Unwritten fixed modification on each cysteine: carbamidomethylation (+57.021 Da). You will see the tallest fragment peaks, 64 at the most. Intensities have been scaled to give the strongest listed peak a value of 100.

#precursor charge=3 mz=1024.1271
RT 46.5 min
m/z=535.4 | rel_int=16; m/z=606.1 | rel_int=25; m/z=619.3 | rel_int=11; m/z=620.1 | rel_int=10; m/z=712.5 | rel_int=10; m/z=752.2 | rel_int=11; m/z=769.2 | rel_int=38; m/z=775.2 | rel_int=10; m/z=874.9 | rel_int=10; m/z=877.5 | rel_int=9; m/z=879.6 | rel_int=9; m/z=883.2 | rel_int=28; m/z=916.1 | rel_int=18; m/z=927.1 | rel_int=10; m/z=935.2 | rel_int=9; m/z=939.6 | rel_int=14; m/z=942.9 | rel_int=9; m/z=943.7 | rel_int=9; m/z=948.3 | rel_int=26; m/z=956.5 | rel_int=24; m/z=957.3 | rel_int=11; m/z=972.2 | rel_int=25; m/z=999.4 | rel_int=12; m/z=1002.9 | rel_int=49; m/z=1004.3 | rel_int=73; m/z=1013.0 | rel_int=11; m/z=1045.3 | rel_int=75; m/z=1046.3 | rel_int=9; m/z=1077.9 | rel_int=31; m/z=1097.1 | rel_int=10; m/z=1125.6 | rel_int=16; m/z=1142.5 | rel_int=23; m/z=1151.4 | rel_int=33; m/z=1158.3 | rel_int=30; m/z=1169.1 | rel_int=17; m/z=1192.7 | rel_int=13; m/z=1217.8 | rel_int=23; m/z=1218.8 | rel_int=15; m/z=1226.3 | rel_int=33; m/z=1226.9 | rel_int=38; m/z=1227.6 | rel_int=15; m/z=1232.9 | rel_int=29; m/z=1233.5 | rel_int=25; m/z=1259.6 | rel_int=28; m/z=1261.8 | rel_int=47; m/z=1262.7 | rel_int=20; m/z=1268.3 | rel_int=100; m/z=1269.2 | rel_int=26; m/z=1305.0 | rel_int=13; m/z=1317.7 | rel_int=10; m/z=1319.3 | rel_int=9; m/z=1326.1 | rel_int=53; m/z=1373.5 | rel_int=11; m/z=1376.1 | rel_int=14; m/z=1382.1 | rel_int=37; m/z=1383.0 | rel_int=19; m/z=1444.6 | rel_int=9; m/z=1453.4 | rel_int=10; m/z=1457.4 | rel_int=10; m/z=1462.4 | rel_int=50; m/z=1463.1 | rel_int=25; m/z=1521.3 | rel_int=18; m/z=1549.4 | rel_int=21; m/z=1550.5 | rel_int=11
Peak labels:
  606.1 y(5)
  769.2 y(6) +Y
  916.1 y(7) +F
  1045.3 y(8) +E
  1158.3 y(9) +I
  1549.4 y(12) +DEM[Oxidation]
  775.2 y(12)(2+)
  939.6 y(15)(2+) +KTV
  1097.1 y(18)(2+) +EGE
  1125.6 y(19)(2+) +G
  1169.1 y(20)(2+) +S
  1226.9 y(21)(2+) +D
  1261.8 y(22)(2+) +A
  1376.1 y(24)(2+) +DL
  1457.4 y(25)(2+) +Y
  972.2 y(25)(3+)
  619.3 b(6)
  883.2 b(17)(2+)
  1077.9 b(20)(2+) +M[Oxidation]IE
  1151.4 b(21)(2+) +F
  1232.9 b(22)(2+) +Y
  1268.3 b(23)(2+) +A
  1326.1 b(24)(2+) +D
  1462.4 b(26)(2+) +LC
  1142.5 b(21)-18(2+)
  1259.6 b(23)-18(2+)
  1373.5 b(25)-18(2+)
  752.2 y(6)-17 or b(15)-18(2+)
  1004.3 y(16)(2+) or b(19)-18(2+)
  1550.5 y(12) iso1
Likeliest peptide: GVYDLADSGEGEKTVDEM[Oxidation]IEFYADLCK (prob. 0.99)
Modified residues: oxidation on M18; Theoretical neutral mass: 3069.3471 Da; Error: +4.0 ppm; Share of listed intensity explained: 62%; Bonds covered: 18 of 26; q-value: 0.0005; Measured neutral mass: 3069.359 Da

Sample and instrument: The sample originates from Trichococcus patagoniensis. The sample: strain: DSM 18806T; material: cells; treatment: growth at 30 °C; extract: French press lysate, in-gel tryptic digest; fraction: gel slice b. Peptides were generated by digestion with trypsin. Instrument: LTQ Orbitrap (fragmentation by CID). Expect fragment mass errors of up to 0.5 m/z.